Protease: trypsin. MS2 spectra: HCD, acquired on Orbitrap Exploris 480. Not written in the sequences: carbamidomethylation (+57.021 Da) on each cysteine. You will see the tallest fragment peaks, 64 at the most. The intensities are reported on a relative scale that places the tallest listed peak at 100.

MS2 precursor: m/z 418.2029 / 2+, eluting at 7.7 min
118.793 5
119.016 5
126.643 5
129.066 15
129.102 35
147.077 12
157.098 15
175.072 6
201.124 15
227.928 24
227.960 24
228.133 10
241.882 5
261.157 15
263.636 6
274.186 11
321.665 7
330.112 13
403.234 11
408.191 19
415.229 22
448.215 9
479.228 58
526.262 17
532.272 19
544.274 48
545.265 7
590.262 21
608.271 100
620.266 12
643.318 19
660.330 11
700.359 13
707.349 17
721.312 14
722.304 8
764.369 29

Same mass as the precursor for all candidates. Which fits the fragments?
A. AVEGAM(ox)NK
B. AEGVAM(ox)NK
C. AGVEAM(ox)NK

The answer is C, AGVEAM(ox)NK.

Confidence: very high, 99%
Annotated peaks:
129.066	b2
129.102	y1-H2O
157.098	int. GV
228.133	b3
261.157	y2
408.191	y3
415.229	y4-CH4SO
479.228	y4
544.274	y5-CH4SO
590.262	y5-H2O
608.271	y5
700.359	y7-CH4SO
707.349	y6
764.369	y7